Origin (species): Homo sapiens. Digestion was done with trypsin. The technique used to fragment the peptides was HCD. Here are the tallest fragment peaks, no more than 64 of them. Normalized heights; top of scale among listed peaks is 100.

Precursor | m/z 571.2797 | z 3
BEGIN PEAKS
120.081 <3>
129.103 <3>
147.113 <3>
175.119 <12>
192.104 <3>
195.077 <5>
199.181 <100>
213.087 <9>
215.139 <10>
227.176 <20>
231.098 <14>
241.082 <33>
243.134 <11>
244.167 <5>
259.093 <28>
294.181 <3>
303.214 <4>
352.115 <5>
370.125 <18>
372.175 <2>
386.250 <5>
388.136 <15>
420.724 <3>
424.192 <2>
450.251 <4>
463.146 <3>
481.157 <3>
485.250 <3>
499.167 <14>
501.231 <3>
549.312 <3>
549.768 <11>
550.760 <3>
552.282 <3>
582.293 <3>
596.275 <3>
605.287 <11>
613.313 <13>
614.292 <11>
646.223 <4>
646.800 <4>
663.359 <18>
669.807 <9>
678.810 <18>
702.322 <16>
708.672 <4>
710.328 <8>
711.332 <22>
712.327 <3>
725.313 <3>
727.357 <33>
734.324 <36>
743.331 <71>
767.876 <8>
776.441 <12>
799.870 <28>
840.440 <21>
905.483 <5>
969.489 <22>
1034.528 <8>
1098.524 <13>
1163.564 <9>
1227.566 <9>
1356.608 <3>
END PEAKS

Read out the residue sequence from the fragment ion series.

A precursor at m/z 571.2797 with charge 3+ means a neutral mass of 1710.817 Da.

y series (read from the C-terminus; start 19.018, water plus a proton):
y1 175.119: +156.101 = R
y2 303.214: +128.095 = K
y3 450.251: +147.037 = M(+15.99)
y4 613.313: +163.062 = Y
y5 727.357: +114.044 = N
y6 840.440: +113.083 = L/I
y7 969.489: +129.049 = E
y8 1098.524: +129.035 = E
y9 1227.566: +129.042 = E
y10 1356.608: +129.042 = E
Mass difference, last y ion to MH+: 355.22 = a gap of unknown composition

What the steps support is <355.22>EEEELNYM(+15.99)KR; they leave the rest open. L = Leu or Ile.

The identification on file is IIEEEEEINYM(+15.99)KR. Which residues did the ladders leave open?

355.22 = IIE (calculated 355.211)
Whole peptide: calculated 1710.813 Da, measured 1710.817.

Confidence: near certain, 99%
Fragment assignments:
- y1, 175.119
- a2, 199.181
- int IE-28, 215.139
- b2, 227.176
- int EE-28, 231.098
- int EE-18, 241.082
- int IE, 243.134
- int EE, 259.093
- y2, 303.214
- int EEE-18, 370.125
- int IEE, 372.175
- y3-64, 386.250
- int EEE, 388.136
- y6^2, 420.724
- y3, 450.251
- y7^2, 485.250
- y4-64, 549.312
- y8^2, 549.768
- y9-18^2, 605.287
- y4, 613.313
- y5-64, 663.359
- y10-18^2, 669.807
- y10^2, 678.810
- y5-17, 710.328
- y11-64^2, 711.332
- y5, 727.357
- y11-18^2, 734.324
- y11^2, 743.331
- y12-64^2, 767.876
- y6-64, 776.441
- y12^2, 799.870
- y6, 840.440
- y7-64, 905.483
- y7, 969.489
- y8-64, 1034.528
- y8, 1098.524
- y9-64, 1163.564
- y9, 1227.566
- y10, 1356.608